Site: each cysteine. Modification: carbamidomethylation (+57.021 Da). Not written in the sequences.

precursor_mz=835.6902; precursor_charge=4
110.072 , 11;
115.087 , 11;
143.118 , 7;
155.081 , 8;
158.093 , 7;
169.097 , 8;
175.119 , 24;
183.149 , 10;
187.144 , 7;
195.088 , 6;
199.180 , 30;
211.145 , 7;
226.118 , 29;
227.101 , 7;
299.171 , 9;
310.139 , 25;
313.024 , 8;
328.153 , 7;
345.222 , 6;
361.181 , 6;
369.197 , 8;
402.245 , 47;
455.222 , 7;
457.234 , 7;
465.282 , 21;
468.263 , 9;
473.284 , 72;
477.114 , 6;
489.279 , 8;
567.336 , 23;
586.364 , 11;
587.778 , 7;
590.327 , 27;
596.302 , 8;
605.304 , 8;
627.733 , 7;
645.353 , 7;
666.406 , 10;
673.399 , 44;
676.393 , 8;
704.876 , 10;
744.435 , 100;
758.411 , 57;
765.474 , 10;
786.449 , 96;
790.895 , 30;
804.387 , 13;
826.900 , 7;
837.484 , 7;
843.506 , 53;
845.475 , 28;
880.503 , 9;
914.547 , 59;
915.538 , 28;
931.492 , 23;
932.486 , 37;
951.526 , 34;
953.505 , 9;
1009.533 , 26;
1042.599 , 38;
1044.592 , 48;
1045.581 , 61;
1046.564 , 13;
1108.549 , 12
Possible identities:
1) [+43.0058]-LSDIPETVPLSTVNRQCSSGLQAVASIAGGIR	0.90
Mods: carbamylation on the N-terminus
Precursor error: +1.9 ppm
Matched intensity: 36%
Source protein: 3-ketoacyl-CoA thiolase, peroxisomal (ACAA1, P09110)
Organism: Homo sapiens
Precursor neutral mass: 3338.732 Da
Assigned peaks: 158.093 y_1-NH3; 175.119 y_1; 226.118 b_2-H2O; 299.171 internal GLQ; 345.222 y_3; 402.245 y_4; 473.284 y_5; 586.364 y_6; 673.399 y_7; 744.435 y_8; 843.506 y_9; 914.547 y_10; 1042.599 y_11

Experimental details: The sample was taken from Homo sapiens. The peptide ions were fragmented by HCD.